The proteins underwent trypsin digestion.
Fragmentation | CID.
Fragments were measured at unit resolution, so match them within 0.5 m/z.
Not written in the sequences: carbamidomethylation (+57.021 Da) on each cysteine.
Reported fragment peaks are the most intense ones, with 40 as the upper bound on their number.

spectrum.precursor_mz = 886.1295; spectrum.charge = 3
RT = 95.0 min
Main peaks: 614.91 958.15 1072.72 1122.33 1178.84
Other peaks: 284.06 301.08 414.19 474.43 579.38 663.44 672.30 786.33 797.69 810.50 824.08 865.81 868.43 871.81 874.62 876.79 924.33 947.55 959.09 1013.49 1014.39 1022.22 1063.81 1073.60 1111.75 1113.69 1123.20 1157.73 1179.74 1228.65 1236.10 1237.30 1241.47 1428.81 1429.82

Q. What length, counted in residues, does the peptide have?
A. Its length is 22 residues.

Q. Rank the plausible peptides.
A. WNIVTQYGTHIDAPIHFVENK[Label:13C(6)15N(2)]R[Label:13C(6)15N(4)]
Match confidence: 99%
Next best: -

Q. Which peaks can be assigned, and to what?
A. 284.06 b2-NH3, 301.08 b2, 414.19 b3, 474.43 y7++, 579.38 y9++, 614.91 y10++, 663.44 y5, 672.30 y11++, 786.33 y20+++, 797.69 y13++, 810.50 y6, 876.79 y15++, 924.33 b16++, 947.55 y7, 958.15 y16++, 1013.49 y17-H2O++ or y17-NH3++, 1022.22 y17++, 1063.81 y18-H2O++ or b9, 1072.72 y18++, 1111.75 b19++, 1122.33 y19++, 1157.73 y9, 1178.84 y20++, 1228.65 y10, 1236.10 y21++, 1428.81 b12, 1429.82 b12 13C

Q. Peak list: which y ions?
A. y5, y6, y7, y9, y10, y11, y13, y15, y16, y17, y18, y19, y20 and y21.